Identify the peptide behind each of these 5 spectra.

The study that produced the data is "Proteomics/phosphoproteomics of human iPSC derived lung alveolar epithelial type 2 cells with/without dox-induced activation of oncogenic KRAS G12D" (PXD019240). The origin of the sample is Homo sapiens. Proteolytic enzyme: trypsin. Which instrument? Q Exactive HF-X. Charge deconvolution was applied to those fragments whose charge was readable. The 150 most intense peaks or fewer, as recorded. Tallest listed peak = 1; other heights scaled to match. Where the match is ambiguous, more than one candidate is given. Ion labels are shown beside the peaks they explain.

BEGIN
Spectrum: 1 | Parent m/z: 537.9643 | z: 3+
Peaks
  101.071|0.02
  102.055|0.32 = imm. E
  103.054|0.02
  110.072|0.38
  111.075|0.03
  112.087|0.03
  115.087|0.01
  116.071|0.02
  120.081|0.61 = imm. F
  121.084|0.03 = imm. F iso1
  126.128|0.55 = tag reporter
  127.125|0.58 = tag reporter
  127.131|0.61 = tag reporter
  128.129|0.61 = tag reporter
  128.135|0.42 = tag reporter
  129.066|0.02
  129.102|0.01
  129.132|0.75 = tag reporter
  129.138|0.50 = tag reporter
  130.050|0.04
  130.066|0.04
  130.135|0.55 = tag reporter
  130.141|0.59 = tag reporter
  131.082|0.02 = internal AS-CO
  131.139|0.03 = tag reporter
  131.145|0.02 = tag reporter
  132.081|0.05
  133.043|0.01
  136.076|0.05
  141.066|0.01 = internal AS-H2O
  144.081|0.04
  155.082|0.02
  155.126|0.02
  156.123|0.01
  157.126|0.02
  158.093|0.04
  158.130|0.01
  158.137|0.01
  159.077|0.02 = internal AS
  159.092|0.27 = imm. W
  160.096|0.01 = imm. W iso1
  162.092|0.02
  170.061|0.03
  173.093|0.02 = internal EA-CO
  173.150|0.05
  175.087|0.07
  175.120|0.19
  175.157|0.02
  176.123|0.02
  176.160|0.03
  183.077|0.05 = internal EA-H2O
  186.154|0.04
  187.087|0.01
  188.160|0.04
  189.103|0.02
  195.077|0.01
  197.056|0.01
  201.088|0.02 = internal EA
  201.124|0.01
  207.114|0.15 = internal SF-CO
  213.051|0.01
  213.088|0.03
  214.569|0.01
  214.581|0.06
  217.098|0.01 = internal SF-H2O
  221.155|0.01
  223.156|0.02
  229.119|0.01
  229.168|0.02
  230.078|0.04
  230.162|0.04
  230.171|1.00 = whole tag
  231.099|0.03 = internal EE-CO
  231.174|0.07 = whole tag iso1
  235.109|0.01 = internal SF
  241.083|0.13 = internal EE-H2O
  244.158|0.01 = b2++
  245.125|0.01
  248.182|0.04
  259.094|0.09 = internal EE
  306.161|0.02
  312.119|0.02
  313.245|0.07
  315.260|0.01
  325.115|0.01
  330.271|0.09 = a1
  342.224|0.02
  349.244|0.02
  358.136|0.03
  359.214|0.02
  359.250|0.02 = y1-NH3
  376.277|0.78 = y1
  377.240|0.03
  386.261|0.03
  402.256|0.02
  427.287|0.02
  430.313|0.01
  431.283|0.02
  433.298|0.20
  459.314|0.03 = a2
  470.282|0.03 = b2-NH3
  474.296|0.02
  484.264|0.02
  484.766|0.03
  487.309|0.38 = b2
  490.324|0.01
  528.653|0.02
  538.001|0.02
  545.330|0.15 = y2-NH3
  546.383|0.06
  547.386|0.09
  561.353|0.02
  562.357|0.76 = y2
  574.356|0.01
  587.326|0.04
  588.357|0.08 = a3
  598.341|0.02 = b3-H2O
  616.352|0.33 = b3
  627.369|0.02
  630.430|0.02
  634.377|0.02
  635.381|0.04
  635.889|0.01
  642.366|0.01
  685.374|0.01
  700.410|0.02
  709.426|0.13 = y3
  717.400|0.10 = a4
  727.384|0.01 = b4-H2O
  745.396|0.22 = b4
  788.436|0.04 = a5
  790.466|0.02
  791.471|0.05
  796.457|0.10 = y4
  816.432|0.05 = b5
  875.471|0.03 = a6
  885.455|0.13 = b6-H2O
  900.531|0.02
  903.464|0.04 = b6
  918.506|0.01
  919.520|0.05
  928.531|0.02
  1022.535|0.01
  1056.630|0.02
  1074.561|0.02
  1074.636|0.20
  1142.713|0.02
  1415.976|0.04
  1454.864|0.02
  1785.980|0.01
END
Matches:
1) K[+229.1629]EEEASFWK[+229.1629] | 0.95
Molecular formula: C69[13C]8H116N14[15N]2O21
Source protein: Uncharacterized protein C1orf198 (C1orf198, Q9H425)
Precursor neutral mass: 1610.871 Da
Order not shown by the fragments: K1-E2

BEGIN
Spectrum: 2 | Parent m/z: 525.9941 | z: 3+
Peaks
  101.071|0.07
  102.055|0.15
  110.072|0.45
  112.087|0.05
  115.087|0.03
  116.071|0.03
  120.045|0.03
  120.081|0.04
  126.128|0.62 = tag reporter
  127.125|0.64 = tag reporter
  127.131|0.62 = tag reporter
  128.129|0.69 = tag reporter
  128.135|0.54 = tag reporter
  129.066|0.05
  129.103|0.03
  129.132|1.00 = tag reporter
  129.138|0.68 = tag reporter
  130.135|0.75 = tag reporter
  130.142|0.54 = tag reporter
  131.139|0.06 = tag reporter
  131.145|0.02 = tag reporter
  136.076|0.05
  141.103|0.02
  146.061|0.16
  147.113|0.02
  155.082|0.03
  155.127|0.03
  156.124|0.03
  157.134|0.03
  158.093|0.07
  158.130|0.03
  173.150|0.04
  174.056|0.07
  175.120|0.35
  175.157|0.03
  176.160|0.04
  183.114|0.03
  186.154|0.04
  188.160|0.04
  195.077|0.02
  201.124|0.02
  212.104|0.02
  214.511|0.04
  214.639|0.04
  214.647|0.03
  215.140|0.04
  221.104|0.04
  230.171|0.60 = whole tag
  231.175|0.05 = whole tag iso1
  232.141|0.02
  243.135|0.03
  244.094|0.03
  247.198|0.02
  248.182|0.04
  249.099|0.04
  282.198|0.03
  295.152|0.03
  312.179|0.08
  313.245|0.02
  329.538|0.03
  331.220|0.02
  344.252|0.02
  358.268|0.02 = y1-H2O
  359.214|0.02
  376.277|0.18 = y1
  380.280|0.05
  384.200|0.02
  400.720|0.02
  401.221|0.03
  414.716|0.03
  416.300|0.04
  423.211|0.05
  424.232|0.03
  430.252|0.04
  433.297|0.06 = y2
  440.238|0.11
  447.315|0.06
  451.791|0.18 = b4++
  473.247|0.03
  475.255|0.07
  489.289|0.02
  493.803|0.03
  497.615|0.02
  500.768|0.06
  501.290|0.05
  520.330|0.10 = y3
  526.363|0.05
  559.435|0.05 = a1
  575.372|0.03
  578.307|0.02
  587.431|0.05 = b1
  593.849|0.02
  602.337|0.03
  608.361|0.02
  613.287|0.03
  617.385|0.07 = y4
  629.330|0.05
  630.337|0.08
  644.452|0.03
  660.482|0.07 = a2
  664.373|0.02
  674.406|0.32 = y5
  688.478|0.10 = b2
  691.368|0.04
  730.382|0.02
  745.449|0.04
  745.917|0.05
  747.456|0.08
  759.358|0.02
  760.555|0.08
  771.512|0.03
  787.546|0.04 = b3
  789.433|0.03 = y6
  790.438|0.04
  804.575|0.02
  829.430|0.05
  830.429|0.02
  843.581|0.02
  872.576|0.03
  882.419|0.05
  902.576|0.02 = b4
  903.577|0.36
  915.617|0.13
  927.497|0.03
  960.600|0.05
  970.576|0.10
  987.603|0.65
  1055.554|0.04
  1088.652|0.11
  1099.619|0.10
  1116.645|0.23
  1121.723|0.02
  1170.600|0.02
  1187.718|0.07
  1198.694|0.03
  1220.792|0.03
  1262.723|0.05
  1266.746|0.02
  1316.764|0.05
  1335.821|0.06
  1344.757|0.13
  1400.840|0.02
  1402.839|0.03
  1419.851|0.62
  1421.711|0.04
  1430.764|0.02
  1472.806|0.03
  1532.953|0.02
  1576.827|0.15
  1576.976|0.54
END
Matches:
1) [+229.1629]-K[+229.1629]TVDGPSGK[+229.1629] | 0.90
Molecular formula: C61[13C]12H125N14[15N]3O20
Source protein: Glyceraldehyde-3-phosphate dehydrogenase (GAPDH, P04406)
Precursor neutral mass: 1574.960 Da
Order not shown by the fragments: none

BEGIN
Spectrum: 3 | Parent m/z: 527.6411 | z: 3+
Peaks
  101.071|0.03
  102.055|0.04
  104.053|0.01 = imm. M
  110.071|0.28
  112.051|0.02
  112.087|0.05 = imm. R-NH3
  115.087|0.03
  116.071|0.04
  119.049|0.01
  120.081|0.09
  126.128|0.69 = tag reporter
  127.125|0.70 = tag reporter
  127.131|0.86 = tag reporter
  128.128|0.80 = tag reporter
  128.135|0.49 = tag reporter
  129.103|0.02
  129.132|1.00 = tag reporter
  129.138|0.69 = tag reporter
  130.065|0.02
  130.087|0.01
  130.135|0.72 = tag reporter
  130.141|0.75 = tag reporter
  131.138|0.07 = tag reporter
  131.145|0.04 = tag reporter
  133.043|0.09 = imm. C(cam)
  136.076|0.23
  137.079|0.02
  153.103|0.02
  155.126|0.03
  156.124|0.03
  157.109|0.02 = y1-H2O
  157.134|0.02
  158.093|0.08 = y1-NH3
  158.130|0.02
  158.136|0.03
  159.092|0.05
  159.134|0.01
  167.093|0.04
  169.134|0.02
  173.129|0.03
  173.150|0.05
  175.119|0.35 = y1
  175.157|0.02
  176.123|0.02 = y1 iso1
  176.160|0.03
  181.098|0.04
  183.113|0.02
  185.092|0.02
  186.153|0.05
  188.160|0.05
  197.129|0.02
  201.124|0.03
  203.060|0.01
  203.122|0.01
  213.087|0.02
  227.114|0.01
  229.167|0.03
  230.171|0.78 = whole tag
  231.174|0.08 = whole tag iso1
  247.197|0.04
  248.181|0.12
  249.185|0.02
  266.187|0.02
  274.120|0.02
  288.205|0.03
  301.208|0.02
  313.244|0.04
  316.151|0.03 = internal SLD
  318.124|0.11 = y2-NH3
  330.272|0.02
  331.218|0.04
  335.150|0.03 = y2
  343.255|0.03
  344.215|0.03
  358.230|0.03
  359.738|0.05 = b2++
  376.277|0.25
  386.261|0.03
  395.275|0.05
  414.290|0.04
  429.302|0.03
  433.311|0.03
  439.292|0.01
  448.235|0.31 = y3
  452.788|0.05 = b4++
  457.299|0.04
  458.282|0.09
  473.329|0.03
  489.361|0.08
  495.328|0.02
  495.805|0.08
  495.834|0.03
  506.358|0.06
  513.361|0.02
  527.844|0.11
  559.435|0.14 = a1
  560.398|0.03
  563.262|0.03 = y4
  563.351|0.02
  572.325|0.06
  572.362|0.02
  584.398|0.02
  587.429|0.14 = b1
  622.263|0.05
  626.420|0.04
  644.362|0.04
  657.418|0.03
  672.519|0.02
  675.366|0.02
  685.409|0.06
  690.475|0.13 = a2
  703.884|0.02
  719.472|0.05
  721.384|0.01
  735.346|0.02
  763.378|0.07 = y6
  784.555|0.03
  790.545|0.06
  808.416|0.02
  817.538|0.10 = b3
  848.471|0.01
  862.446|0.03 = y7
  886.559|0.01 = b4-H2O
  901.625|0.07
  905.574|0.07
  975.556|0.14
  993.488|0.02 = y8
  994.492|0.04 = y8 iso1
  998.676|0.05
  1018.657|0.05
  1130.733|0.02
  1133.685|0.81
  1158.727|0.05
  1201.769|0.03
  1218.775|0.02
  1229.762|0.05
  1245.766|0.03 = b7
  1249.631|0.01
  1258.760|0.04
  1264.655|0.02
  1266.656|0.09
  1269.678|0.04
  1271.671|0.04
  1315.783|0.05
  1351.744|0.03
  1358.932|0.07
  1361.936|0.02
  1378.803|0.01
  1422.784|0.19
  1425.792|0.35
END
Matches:
1) [+229.1629]-K[+229.1629]MVSLDIC[+57.0215]R with an M+1 precursor | 0.99
Molecular formula: C62[13C]8H124N16[15N]2O18S2
Source protein: Probable ATP-dependent RNA helicase DDX41 (DDX41, Q9UJV9)
Precursor neutral mass: 1579.901 Da (M+1 peak)
Order not shown by the fragments: none

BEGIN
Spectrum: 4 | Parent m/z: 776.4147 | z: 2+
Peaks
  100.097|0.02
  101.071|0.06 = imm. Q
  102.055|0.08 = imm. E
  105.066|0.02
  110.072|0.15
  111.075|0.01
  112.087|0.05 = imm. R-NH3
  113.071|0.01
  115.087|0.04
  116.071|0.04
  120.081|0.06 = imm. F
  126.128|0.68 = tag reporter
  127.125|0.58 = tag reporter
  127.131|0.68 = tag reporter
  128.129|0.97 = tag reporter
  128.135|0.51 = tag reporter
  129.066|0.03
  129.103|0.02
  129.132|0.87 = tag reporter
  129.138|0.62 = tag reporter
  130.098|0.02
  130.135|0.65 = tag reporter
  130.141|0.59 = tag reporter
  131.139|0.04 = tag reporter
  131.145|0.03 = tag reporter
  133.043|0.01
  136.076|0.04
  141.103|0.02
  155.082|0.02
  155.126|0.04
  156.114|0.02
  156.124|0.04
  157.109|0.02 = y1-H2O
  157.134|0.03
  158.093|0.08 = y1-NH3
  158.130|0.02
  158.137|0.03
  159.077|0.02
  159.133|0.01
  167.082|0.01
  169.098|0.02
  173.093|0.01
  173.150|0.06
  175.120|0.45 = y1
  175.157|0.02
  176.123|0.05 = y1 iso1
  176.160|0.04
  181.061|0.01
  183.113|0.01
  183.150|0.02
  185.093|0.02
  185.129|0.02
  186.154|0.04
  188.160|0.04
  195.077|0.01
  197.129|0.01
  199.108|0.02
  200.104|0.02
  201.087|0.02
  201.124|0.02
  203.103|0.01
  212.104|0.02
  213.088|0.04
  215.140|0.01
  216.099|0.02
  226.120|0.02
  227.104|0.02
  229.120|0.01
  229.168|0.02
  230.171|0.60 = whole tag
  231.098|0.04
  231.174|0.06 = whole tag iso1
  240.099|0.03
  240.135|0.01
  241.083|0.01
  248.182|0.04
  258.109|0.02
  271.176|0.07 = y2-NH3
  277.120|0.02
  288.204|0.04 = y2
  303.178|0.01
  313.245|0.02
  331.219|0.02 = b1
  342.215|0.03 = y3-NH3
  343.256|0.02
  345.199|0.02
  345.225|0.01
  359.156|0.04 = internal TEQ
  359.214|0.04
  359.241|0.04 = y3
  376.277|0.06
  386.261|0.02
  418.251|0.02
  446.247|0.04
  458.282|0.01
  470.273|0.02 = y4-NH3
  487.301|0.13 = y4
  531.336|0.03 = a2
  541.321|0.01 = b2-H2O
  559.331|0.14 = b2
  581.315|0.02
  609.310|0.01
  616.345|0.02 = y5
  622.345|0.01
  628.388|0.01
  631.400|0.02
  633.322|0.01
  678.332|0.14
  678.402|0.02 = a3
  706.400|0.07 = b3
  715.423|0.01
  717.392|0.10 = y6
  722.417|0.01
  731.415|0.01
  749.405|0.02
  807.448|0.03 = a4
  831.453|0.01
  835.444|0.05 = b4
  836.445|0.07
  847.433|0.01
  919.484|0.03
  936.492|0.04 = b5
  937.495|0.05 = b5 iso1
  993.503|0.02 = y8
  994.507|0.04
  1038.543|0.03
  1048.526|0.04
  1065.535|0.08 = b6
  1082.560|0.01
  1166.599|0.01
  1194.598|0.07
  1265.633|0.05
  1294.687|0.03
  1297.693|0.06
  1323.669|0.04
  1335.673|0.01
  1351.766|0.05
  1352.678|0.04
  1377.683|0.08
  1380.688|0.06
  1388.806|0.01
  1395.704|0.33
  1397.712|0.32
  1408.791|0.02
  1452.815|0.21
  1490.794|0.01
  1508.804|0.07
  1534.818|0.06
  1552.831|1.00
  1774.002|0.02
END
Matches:
1) [+229.1629]-TK[+100.0160]FETEQALR | 0.90
Molecular formula: C65[13C]4H111N16[15N]O23
Precursor neutral mass: 1550.815 Da
Order not shown by the fragments: none

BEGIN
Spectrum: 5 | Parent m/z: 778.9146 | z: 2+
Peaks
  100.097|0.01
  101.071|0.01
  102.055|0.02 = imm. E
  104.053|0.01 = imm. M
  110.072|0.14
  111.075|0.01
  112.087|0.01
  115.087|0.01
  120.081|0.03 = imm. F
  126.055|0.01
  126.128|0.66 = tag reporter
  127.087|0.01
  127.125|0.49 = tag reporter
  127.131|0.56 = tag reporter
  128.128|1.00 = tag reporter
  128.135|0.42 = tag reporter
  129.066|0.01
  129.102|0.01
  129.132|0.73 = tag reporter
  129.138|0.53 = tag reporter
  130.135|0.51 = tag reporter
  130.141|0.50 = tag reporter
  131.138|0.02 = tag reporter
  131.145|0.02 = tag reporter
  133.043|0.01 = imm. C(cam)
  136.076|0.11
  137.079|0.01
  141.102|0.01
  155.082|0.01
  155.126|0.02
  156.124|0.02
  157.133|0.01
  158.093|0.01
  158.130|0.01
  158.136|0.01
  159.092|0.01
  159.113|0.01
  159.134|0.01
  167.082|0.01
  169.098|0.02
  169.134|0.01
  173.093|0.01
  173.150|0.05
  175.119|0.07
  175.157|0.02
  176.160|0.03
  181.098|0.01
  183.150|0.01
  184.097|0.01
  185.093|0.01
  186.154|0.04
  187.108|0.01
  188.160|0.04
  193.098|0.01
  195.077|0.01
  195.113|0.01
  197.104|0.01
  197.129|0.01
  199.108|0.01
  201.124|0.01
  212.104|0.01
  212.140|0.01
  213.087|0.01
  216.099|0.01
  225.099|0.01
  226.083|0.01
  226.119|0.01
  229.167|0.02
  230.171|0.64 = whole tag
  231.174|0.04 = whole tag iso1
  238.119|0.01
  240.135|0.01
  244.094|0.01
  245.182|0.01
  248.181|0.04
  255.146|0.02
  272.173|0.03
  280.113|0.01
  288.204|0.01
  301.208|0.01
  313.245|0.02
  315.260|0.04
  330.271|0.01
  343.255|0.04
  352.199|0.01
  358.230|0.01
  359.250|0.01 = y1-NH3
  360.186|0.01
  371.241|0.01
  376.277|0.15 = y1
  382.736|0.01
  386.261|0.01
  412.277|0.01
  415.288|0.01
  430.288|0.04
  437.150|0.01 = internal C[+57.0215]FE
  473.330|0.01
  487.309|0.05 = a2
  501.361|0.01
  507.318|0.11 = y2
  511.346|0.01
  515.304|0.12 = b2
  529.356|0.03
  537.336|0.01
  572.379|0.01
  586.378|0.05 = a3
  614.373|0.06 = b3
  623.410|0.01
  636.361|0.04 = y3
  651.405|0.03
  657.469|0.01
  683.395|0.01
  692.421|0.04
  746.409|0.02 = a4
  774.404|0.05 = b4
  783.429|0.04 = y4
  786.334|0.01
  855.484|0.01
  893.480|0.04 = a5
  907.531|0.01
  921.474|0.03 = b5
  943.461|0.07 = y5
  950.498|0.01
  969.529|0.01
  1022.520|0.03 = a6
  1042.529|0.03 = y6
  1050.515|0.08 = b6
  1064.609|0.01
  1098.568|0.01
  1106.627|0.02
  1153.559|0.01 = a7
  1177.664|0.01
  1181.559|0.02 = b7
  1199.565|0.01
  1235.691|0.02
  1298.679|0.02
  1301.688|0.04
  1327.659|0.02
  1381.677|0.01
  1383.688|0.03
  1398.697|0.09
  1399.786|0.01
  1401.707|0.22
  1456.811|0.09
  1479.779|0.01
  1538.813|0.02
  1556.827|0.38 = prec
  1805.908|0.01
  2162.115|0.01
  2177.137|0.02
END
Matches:
1) [+229.1629]-GK[+100.0160]VC[+57.0215]FEMK[+229.1629] | 0.90
Molecular formula: C63[13C]8H115N13[15N]2O19S2
Source protein: Heterogeneous nuclear ribonucleoprotein U (HNRNPU, Q00839)
Precursor neutral mass: 1555.815 Da
Order not shown by the fragments: G1-K2